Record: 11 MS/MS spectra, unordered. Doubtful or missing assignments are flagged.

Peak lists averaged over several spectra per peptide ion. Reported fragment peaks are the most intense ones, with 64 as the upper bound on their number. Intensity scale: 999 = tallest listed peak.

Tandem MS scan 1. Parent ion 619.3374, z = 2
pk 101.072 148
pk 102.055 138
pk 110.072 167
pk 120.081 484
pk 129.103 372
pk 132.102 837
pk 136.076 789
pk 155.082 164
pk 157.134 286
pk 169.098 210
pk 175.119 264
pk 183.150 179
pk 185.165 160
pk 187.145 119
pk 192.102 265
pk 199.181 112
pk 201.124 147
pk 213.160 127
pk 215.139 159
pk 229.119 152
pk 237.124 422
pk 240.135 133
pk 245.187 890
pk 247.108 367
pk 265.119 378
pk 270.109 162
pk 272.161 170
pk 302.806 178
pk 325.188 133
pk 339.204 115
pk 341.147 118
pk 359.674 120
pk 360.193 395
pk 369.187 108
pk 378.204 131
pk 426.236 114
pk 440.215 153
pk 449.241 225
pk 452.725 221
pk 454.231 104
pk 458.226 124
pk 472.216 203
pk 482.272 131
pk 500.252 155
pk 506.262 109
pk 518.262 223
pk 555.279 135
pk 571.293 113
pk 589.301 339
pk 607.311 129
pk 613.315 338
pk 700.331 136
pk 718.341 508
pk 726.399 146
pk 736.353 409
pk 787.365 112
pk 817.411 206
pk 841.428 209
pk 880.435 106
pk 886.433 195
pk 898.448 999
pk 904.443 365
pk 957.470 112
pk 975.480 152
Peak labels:
  132.102 y1
  245.187 y2
  265.119 b2
  378.204 b3
  449.241 b4
  506.262 b5
  607.311 b6
  736.353 b7
  247.108 b2-H2O
  360.193 b3-H2O
  589.301 b6-H2O
  718.341 b7-H2O
  817.411 b8-H2O
  904.443 b9-H2O
  975.480 b10-H2O
  237.124 a2
  187.145 int TL-CO
  201.124 int EV-CO
  215.139 int TL
  229.119 int EV
  272.161 int SAL
  102.055 E immonium
  136.076 Y immonium
Sequence: YTLAGTEVSALL (near certain)

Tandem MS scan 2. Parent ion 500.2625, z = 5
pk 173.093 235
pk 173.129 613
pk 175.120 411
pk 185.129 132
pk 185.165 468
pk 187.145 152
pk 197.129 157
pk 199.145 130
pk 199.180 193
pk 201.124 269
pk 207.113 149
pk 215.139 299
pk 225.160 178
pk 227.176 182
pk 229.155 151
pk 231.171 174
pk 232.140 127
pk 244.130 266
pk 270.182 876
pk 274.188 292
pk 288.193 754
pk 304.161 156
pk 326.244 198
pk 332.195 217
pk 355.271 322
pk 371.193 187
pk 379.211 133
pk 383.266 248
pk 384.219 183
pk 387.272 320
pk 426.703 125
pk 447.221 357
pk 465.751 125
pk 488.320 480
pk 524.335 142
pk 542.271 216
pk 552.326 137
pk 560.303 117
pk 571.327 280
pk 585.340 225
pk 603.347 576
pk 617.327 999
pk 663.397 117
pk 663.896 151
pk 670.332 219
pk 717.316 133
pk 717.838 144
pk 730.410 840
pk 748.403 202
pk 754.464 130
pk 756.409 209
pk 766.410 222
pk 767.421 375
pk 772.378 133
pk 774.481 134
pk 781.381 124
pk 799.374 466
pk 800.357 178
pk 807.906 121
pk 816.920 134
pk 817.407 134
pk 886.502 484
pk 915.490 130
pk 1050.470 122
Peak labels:
  175.120 y1
  274.188 y2
  387.272 y3
  488.320 y4
  603.347 y5
  766.410 y6
  199.145 b2
  371.193 b4
  816.920 b16^2+
  585.340 y5-H2O
  748.403 y6-H2O
  807.906 b16-H2O^2+
  270.182 int VIG
Sequence: VVGDVIGKYHPHGDSAVYDTIVR (very likely)

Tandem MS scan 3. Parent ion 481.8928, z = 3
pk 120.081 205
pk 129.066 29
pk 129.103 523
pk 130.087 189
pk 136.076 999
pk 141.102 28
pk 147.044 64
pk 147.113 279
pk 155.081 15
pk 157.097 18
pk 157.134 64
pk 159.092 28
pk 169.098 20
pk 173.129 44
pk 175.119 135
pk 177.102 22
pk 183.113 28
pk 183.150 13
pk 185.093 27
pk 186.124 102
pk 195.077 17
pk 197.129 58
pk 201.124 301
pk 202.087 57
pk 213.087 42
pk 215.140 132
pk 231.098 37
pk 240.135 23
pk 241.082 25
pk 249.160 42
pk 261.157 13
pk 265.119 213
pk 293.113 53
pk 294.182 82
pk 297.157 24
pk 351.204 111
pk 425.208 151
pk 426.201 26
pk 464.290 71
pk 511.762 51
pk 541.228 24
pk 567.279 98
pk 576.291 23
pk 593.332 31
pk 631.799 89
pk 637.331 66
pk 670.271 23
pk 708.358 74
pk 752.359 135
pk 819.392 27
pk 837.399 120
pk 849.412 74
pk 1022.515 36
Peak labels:
  147.113 y1
  294.182 y2
  351.204 y3
  464.290 y4
  593.332 y5
  708.358 y6
  837.399 y7
  1022.515 y9
  511.762 y9^2+
  576.291 y10^2+
  293.113 b2
  129.103 y1-H2O
  130.087 y1-NH3
  819.392 y7-H2O
  567.279 y10-H2O^2+
  631.799 y11-H2O^2+
  265.119 a2
  186.124 int GK
  120.081 F immonium
  136.076 Y immonium
Sequence: YEEGKEDELGFK (near certain)

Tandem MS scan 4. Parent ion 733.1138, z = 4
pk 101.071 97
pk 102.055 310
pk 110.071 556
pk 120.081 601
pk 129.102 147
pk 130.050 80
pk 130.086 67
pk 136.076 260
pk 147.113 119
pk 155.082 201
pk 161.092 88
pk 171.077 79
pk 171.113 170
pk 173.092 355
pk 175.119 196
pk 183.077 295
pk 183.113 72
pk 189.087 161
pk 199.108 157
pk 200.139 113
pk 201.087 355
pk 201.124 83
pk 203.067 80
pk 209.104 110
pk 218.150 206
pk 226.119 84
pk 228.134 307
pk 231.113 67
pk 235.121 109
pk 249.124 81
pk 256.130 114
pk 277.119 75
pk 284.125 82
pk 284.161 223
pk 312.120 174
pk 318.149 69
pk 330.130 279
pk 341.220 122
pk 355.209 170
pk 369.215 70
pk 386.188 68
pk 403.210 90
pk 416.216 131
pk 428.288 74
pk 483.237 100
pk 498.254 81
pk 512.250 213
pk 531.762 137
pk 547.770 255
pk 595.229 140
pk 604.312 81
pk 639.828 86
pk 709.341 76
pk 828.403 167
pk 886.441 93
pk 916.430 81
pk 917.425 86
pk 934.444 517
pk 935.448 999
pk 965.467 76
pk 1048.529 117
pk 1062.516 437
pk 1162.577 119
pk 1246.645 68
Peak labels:
  147.113 y1
  218.150 y2
  355.209 y3
  828.403 y7
  965.467 y8
  483.237 y8^2+
  1062.516 y9
  531.762 y9^2+
  1246.645 y11
  416.216 y11^3+
  201.087 b2
  330.130 b3
  129.102 y1-H2O
  130.086 y1-NH3
  200.139 y2-H2O
  201.124 y2-NH3
  183.077 b2-H2O
  312.120 b3-H2O
  102.055 a1
  173.092 a2
  171.113 int GI
  199.108 int PT
  209.104 int HA
  235.121 int PH
  249.124 int EF-CO
  256.130 int PTG
  277.119 int EF
  318.149 int GIM(ox)
  369.215 int PTGI
  595.229 int PHC(cam)EA
  101.071 Q immonium
  110.071 H immonium
  120.081 F immonium
Sequence: EAEFPTGIM(ox)LQQ(deam)HAIAIPHC(cam)EAIHAK (toss-up) / EAEFPTGIM(ox)LQ(deam)QHAIAIPHC(cam)EAIHAK (toss-up)

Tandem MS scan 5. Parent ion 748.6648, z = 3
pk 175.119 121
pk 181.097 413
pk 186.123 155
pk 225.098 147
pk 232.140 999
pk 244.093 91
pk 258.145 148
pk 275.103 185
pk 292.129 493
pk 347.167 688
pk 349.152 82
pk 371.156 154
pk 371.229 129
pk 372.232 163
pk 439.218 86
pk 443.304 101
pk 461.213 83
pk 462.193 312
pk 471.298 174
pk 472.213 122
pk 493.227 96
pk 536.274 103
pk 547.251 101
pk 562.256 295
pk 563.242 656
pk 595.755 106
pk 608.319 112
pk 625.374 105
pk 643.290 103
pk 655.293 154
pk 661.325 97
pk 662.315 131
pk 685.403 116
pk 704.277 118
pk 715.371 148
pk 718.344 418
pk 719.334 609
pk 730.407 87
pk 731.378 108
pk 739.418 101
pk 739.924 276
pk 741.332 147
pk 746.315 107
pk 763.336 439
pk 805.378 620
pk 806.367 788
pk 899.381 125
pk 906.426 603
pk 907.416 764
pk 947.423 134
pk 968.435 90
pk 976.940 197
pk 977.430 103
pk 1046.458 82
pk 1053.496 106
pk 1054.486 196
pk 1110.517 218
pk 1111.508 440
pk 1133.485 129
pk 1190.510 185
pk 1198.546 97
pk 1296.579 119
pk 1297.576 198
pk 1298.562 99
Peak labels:
  175.119 y1
  232.140 y2
  347.167 y3
  462.193 y4
  563.242 y5
  662.315 y6
  719.334 y7
  806.367 y8
  907.416 y9
  1054.486 y10
  1111.508 y11
  1297.576 y13
  741.332 y15^2+
  976.940 y20^2+
  292.129 b2
  349.152 b3
  763.336 b7
  947.423 b9
  1133.485 b11
  1190.510 b12
  595.755 b12^2+
  547.251 y11-H2O^2+
  968.435 y20-NH3^2+
  275.103 b2-NH3
  746.315 b7-NH3
  186.123 int GK
  244.093 int GEG
  258.145 int GVT
  371.156 int PSGE
  977.430 y20^2+ 13C
  1298.562 y13 13C
Sequence: YQGKN(deam)GNPSGEGFTSGVTN(deam)N(deam)GR (very likely) / YQGKNGN(deam)PSGEGFTSGVTN(deam)N(deam)GR (long shot)

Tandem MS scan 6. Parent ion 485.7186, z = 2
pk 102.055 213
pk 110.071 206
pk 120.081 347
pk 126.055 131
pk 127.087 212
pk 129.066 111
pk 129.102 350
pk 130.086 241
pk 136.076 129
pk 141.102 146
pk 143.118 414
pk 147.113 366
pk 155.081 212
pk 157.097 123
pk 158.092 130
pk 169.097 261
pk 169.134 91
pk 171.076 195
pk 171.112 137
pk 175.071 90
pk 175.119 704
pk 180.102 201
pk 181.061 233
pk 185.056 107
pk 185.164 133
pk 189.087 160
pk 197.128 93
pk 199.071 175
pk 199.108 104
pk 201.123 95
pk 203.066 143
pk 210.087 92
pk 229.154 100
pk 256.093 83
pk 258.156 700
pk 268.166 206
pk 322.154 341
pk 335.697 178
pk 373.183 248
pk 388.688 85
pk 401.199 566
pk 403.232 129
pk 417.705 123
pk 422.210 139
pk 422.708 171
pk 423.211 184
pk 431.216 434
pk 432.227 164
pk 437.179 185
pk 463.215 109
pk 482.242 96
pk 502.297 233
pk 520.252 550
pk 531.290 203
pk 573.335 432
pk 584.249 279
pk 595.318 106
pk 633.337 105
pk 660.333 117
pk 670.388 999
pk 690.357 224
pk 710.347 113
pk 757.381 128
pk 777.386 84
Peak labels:
  175.119 y1
  322.154 y2
  437.179 y3
  584.249 y4
  158.092 y1-NH3
  258.156 y2-CH4SO
  373.183 y3-CH4SO
  520.252 y4-CH4SO
  633.337 y5-CH4SO
  690.357 y6-CH4SO
  777.386 y7-CH4SO
  199.071 b2-H2O
  256.093 b3-H2O
  102.055 a1
  189.087 a2
  120.081 F immonium
Sequence: ESGIFDM(ox)R (toss-up) / ESGLFDM(ox)R (toss-up)

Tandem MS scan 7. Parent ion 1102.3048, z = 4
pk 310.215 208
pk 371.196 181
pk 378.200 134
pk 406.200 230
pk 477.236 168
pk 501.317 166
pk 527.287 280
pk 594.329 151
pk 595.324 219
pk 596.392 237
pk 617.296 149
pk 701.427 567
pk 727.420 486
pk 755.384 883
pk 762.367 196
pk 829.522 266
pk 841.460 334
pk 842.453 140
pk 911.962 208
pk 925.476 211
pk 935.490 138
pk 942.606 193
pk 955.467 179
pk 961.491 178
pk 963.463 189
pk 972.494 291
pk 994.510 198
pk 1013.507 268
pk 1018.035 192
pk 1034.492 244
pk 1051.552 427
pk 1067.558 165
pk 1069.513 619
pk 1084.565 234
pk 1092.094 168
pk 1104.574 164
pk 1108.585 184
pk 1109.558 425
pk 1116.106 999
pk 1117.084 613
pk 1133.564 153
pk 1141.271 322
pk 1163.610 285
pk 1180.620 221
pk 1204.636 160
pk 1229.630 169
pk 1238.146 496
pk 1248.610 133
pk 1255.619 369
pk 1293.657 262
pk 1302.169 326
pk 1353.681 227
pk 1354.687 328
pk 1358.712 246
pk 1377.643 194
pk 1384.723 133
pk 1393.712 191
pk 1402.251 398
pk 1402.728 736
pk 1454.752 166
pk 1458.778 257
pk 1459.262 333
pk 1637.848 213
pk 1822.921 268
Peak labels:
  501.317 y4
  727.420 y6
  841.460 y7
  972.494 y8
  1109.558 y9
  1822.921 y15
  911.962 y15^2+
  961.491 y16^2+
  1018.035 y17^2+
  1067.558 y18^2+
  1116.106 y19^2+
  1180.620 y20^2+
  1302.169 y22^2+
  1358.712 y23^2+
  1402.251 y24^2+
  1458.778 y25^2+
  406.200 b3
  477.236 b4
  963.463 b9
  1034.492 b10
  1133.564 b11
  1248.610 b12
  1377.643 b13
  955.467 y8-NH3
  1293.657 y22-NH3^2+
  1393.712 y24-NH3^2+
  617.296 b6-H2O
  378.200 a3
  310.215 int PVL
  842.453 y7 13C
  1459.262 y25^2+ 13C
Sequence: YIEASAAQEAVDELLSLENEPVLVNGWIDKHMNPELVNR (near certain)

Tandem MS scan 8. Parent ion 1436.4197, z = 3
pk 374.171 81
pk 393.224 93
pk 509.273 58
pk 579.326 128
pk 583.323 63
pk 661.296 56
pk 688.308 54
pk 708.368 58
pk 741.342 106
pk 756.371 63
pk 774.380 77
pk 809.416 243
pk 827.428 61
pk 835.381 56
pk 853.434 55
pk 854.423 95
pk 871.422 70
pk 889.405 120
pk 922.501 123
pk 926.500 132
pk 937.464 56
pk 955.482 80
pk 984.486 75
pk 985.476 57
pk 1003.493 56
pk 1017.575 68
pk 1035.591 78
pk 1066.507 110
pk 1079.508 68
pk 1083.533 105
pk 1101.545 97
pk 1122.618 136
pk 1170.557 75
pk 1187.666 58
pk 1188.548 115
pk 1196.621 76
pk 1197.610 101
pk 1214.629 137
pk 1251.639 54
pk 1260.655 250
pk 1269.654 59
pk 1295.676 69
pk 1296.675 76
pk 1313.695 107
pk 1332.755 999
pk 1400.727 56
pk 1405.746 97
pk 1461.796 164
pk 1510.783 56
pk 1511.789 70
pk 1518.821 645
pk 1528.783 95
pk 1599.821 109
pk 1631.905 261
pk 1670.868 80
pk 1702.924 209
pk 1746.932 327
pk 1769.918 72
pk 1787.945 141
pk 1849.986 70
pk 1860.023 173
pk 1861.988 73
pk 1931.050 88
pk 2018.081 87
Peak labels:
  393.224 y3
  579.326 y5
  708.368 y6
  809.416 y7
  922.501 y8
  1035.591 y9
  1122.618 y10
  1332.755 y12
  1461.796 y13
  1518.821 y14
  1631.905 y15
  1746.932 y16
  1860.023 y17
  1931.050 y18
  2018.081 y19
  1260.655 y23^2+
  1787.945 b17
  1017.575 y9-H2O
  1251.639 y23-H2O^2+
  374.171 int SQSA
Sequence: YLVDVILDEAANKGTGKWTSQSALDLGEPLSLITESVFAR (very likely)

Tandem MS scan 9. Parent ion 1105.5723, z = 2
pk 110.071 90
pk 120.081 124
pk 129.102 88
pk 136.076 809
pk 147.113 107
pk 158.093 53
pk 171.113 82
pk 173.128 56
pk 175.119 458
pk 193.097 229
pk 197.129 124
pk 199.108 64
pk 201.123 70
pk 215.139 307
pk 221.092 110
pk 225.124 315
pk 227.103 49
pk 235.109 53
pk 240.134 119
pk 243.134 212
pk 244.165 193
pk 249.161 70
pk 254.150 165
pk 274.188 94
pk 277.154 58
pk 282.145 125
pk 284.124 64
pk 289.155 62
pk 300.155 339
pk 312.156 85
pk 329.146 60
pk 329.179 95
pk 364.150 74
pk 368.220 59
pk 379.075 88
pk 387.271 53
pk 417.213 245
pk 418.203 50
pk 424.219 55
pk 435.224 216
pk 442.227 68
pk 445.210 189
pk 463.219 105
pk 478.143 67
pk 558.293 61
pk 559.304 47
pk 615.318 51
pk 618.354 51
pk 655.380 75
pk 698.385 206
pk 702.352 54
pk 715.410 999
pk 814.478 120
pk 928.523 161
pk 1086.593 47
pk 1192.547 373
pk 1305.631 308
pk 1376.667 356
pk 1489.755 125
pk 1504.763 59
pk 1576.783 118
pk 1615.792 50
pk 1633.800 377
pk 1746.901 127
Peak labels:
  175.119 y1
  274.188 y2
  387.271 y3
  618.354 y6
  715.410 y7
  814.478 y8
  928.523 y9
  243.134 b2
  300.155 b3
  463.219 b4
  158.093 y1-NH3
  698.385 y7-NH3
  225.124 b2-H2O
  282.145 b3-H2O
  445.210 b4-H2O
  558.293 b5-H2O
  615.318 b6-H2O
  702.352 b7-H2O
  215.139 a2
  435.224 a4
  171.113 int LG
  173.128 int SL-CO
  193.097 int GY-CO
  197.129 int VP
  201.123 int SL
  221.092 int GY
  249.161 int YL-CO
  254.150 int VPG
  277.154 int YL
  329.146 int PGSS
  329.179 int GSLA
  442.227 int PGSSL
  136.076 Y immonium
Sequence: ELGYLGSLAIC(hex)NVPGSSLVR (near certain)

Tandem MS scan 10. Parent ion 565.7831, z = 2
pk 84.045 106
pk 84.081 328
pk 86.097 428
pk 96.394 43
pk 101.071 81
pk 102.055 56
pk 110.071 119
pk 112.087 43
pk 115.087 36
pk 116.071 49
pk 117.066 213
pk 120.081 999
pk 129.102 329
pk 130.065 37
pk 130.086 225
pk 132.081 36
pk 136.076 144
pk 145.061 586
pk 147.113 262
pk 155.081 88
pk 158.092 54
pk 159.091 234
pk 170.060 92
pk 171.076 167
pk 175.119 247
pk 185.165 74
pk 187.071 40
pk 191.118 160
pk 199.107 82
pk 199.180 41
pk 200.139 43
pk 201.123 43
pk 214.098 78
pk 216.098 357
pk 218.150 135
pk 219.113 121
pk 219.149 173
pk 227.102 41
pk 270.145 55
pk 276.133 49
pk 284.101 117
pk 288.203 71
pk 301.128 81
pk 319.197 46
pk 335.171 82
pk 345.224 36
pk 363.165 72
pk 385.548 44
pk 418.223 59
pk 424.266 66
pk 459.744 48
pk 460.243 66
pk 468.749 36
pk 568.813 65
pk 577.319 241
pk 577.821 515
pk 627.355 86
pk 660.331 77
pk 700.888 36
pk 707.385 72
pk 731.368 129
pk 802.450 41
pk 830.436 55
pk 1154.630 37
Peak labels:
  175.119 y1
  345.224 y3
  660.331 y6
  731.368 y7
  830.436 y8
  301.128 b2
  158.092 y1-NH3
  284.101 b2-NH3
  84.045 E-H2O immonium
  102.055 E immonium
  112.087 R-NH3 immonium
  159.091 W immonium
Sequence: WNVAGEEAVR (very likely)

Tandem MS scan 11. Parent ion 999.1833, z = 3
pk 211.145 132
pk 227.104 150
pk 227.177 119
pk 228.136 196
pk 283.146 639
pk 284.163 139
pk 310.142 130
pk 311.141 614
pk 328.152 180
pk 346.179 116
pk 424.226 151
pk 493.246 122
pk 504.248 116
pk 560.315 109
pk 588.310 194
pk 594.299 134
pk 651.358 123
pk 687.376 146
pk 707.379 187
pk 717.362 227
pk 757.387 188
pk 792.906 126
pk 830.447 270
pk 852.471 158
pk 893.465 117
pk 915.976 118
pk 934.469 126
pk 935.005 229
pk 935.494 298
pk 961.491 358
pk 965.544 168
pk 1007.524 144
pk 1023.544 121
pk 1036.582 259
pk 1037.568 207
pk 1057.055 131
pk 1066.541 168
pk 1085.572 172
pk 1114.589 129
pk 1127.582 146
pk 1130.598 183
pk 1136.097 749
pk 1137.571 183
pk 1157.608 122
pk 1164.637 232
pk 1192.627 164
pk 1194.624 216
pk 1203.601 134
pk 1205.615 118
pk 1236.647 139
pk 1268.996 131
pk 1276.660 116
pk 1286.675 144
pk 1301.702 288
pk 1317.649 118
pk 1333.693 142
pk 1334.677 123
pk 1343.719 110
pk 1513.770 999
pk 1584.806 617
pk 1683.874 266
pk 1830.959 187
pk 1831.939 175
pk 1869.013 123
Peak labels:
  1066.541 y8
  1203.601 y9
  1317.649 y10
  1513.770 y12
  757.387 y12^2+
  1584.806 y13
  792.906 y13^2+
  1683.874 y14
  1830.959 y15
  915.976 y15^2+
  1136.097 y19^2+
  1192.627 y20^2+
  1286.675 y22^2+
  311.141 b2
  424.226 b3
  961.491 y7-H2O
  1127.582 y19-NH3^2+
  594.299 b5-H2O
  707.379 b6-H2O
  283.146 a2
  211.145 int LP
  227.104 int PE
  310.142 int PET-H2O
  328.152 int PET
  588.310 int PETLF
  687.376 int PETLFV
  1831.939 y15 13C
Sequence: YFLTSLPETLFVAPVNHSVEYNWLR (near certain)

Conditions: The sample comes from Escherichia coli. Acquired with HCD fragmentation.